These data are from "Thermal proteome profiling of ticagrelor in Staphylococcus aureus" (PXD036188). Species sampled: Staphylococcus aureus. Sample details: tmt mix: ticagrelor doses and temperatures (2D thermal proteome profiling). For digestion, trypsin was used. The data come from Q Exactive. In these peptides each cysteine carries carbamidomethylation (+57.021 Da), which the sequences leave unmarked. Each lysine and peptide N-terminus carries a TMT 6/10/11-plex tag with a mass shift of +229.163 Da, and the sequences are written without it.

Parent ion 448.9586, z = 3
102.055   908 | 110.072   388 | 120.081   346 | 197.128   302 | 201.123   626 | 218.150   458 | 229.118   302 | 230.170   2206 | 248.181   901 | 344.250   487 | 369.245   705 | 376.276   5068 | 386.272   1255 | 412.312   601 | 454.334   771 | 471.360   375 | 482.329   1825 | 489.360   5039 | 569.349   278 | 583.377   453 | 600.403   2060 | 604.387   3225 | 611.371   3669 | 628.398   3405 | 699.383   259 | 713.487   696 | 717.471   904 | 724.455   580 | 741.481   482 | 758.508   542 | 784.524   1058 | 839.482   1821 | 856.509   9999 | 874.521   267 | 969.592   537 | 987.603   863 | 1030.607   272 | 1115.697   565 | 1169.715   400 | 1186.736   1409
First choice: RIEIDIK (0.60); RLEIDIK (0.40)
The I/L forms fit the peaks equally well.
What each peak is (first sequence):
102.055   908 immonium E | 110.072   388 ? | 120.081   346 ? | 197.128   302 ? | 201.123   626 int(ID-CO) | 218.150   458 ? | 229.118   302 int(ID) | 230.170   2206 tag ion | 248.181   901 ? | 344.250   487 ? | 369.245   705 ? | 376.276   5068 y(1) | 386.272   1255 b(1) | 412.312   601 ? | 454.334   771 ? | 471.360   375 a(2) | 482.329   1825 b(2)-NH3 | 489.360   5039 y(2) | 569.349   278 ? | 583.377   453 ? | 600.403   2060 a(3) | 604.387   3225 y(3) | 611.371   3669 b(3)-NH3 | 628.398   3405 b(3) | 699.383   259 ? | 713.487   696 a(4) | 717.471   904 y(4) | 724.455   580 b(4)-NH3 | 741.481   482 b(4) | 758.508   542 ? | 784.524   1058 ? | 839.482   1821 b(5)-NH3 | 856.509   9999 b(5) | 874.521   267 ? | 969.592   537 b(6) | 987.603   863 ? | 1030.607   272 ? | 1115.697   565 ? | 1169.715   400 ? | 1186.736   1409 ?